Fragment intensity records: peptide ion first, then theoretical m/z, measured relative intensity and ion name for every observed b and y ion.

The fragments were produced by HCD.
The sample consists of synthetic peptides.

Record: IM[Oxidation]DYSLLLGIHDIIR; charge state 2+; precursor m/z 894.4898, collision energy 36
175.12: 34 (y1);
261.13: 23 (b2);
376.15: 27 (b3);
401.29: 36 (y3);
653.37: 33 (y5);
766.46: 16 (y6);
823.48: 100 (y7);
936.56: 91 (y8);
1049.65: 60 (y9);
1162.73: 28 (y10);
1249.76: 52 (y11);
1387.69: 16 (b12);
1527.85: 35 (y13)

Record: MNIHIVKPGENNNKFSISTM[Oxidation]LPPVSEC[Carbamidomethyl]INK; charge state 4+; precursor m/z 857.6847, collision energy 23
147.11: 1 (y1);
246.09: 2 (b2);
261.16: 2 (y2);
359.17: 1 (b3);
374.24: 1 (y3);
473.74: 2 (y8++);
496.23: 3 (b4);
522.26: 100 (y9++);
534.27: 1 (y4);
560.30: 1 (b10++);
578.81: 4 (y10++);
609.32: 4 (b5);
646.34: 1 (b17+++);
652.32: 1 (y11++);
663.31: 1 (y5);
702.85: 1 (y12++);
708.39: 4 (b6);
709.03: 3 (b19+++);
731.37: 2 (b13++);
732.37: 1 (y19+++);
746.36: 5 (y13++);
750.35: 5 (y6);
758.05: 18 (b20+++);
795.41: 1 (b14++);
795.74: 32 (b21+++);
828.09: 5 (b22+++);
836.48: 2 (b7);
846.42: 1 (y15++);
849.41: 6 (y7);
868.95: 1 (b15++);
893.46: 2 (b24+++);
912.46: 1 (b16++);
922.48: 2 (b25+++);
946.47: 17 (y8);
969.01: 2 (b17++);
1012.52: 2 (b18++);
1023.85: 1 (y27+++);
1043.52: 55 (y9);
1063.05: 1 (b19++);
1136.56: 5 (b20++);
1156.60: 4 (y10);
1193.11: 22 (b21++)

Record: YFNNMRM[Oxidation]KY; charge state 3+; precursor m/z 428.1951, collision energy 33
182.08: 100 (y1);
310.18: 41 (y2);
429.70: 16 (y6++);
457.21: 9 (y3);
486.72: 54 (y7++);
560.26: 42 (y8++);
613.31: 33 (y4);
744.35: 15 (y5);
858.40: 38 (y6);
972.44: 13 (y7)

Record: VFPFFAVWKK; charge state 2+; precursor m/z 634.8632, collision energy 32
147.11: 6 (y1);
247.14: 13 (b2);
275.21: 4 (y2);
344.20: 1 (b3);
389.73: 1 (y6++);
461.29: 10 (y3);
491.27: 1 (b4);
511.79: 100 (y8++);
560.36: 5 (y4);
585.33: 10 (y9++);
631.39: 9 (y5);
638.33: 1 (b5);
709.37: 1 (b6);
778.46: 26 (y6);
808.44: 1 (b7);
925.53: 14 (y7);
1022.58: 40 (y8);
1169.65: 1 (y9)

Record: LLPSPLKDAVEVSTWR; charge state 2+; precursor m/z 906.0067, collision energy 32
175.12: 5 (y1);
227.18: 10 (b2);
324.23: 2 (b3);
549.28: 8 (y4);
595.81: 13 (y10++);
648.35: 10 (y5);
652.35: 6 (y11++);
700.88: 64 (y12++);
744.40: 21 (y13++);
777.39: 14 (y6);
792.92: 100 (y14++);
849.46: 12 (y15++);
876.46: 12 (y7);
935.56: 2 (b9);
947.49: 22 (y8);
1062.52: 44 (y9);
1190.62: 23 (y10);
1303.70: 7 (y11);
1400.75: 23 (y12);
1487.79: 8 (y13);
1584.84: 21 (y14)

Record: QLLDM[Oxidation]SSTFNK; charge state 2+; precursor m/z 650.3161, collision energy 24
147.11: 15 (y1);
242.15: 42 (b2);
261.16: 32 (y2);
355.23: 20 (b3);
408.22: 22 (y3);
415.69: 4 (y7++);
470.26: 5 (b4);
473.20: 18 (y8++);
509.27: 18 (y4);
529.74: 46 (y9++);
586.29: 11 (y10++);
596.30: 28 (y5);
617.30: 4 (b5);
683.34: 60 (y6);
830.37: 43 (y7);
892.41: 2 (b8);
945.40: 98 (y8);
1039.48: 3 (b9);
1058.48: 100 (y9);
1153.52: 3 (b10);
1171.57: 9 (y10)

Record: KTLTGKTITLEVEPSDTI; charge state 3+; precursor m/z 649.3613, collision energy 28
132.10: 51 (y1);
230.15: 3 (b2);
233.15: 54 (y2);
343.23: 4 (b3);
348.18: 3 (y3);
422.27: 3 (b8++);
444.28: 6 (b4);
472.79: 4 (b9++);
501.30: 4 (b5);
529.33: 7 (b10++);
532.26: 23 (y5);
593.86: 24 (b11++);
629.40: 15 (b6);
661.30: 1 (y6);
707.91: 100 (b13++);
730.45: 2 (b7);
756.44: 8 (b14++);
799.95: 14 (b15++);
843.53: 9 (b8);
857.47: 73 (b16++);
858.97: 2 (y16++);
907.99: 29 (b17++);
944.58: 5 (b9);
1057.66: 7 (b10);
1186.70: 9 (b11);
1285.77: 11 (b12);
1414.82: 25 (b13)

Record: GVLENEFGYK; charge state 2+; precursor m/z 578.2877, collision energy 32
147.11: 16 (y1);
157.10: 56 (b2);
270.18: 20 (b3);
310.18: 12 (y2);
367.20: 39 (y3);
379.18: 1 (y6++);
399.22: 2 (b4);
443.70: 1 (y7++);
500.24: 12 (y8++);
513.27: 1 (b5);
514.27: 42 (y4);
549.78: 1 (y9++);
642.31: 1 (b6);
643.31: 17 (y5);
757.35: 95 (y6);
789.38: 1 (b7);
886.39: 100 (y7);
999.48: 84 (y8);
1009.46: 1 (b9)